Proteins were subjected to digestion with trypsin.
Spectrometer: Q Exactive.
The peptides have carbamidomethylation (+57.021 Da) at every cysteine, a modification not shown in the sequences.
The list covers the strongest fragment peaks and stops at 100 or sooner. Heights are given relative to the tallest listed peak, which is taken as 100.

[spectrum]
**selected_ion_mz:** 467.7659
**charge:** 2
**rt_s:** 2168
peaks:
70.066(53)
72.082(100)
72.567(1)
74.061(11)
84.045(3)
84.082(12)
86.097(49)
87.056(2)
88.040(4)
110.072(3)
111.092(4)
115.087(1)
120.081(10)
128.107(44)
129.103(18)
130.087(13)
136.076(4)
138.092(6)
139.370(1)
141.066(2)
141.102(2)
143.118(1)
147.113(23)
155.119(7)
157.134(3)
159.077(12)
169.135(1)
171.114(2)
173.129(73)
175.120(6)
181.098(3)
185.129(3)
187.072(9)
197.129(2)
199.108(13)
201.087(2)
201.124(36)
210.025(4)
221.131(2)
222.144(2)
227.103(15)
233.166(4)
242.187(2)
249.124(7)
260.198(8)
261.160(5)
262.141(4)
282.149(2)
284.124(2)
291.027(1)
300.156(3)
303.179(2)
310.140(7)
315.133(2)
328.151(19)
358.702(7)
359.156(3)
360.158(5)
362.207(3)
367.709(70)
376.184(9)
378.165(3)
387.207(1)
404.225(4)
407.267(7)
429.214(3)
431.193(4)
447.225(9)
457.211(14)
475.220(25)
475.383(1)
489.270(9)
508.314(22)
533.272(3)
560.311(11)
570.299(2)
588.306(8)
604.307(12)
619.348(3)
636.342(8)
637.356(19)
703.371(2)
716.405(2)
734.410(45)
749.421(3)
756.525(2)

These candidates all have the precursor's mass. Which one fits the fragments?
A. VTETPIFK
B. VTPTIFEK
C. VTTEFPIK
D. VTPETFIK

Choice D (VTPETFIK). Looking at matched b and y ions, we get 5 for A, 5 for B, 5 for C and 8 for D.

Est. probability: 0.99
Peak assignments:
* 70.066 = P immonium
* 72.082 = V immonium
* 74.061 = T immonium
* 84.045 = E-H2O immonium
* 84.082 = K-NH3 immonium
* 86.097 = L/I immonium
* 120.081 = F immonium
* 129.103 = y(1)-H2O
* 130.087 = y(1)-NH3
* 147.113 = y(1)
* 171.114 = int TP-CO
* 173.129 = a(2)
* 181.098 = int TP-H2O
* 199.108 = int TP
* 201.124 = b(2)
* 221.131 = int TF-CO
* 227.103 = int PE
* 233.166 = int FI-CO
* 242.187 = y(2)-H2O
* 249.124 = int TF
* 260.198 = y(2)
* 261.160 = int FI
* 310.140 = int TPE-H2O
* 328.151 = int TPE
* 358.702 = y(6)-H2O²⁺
* 360.158 = int ETF-H2O
* 362.207 = int TFI
* 367.709 = y(6)²⁺
* 378.165 = int ETF
* 407.267 = y(3)
* 475.220 = int PETF
* 508.314 = y(4)
* 588.306 = int PETFI
* 619.348 = y(5)-H2O
* 637.356 = y(5)
* 716.405 = y(6)-H2O
* 734.410 = y(6)
Likely also present: DALFINDK/2 at m/z 468.25, with b(2) 187.072, y(2) 262.141, b(3) 300.156, y(3) 376.184, b(4) 447.225, y(4) 489.270, b(5) 560.311, y(6) 749.421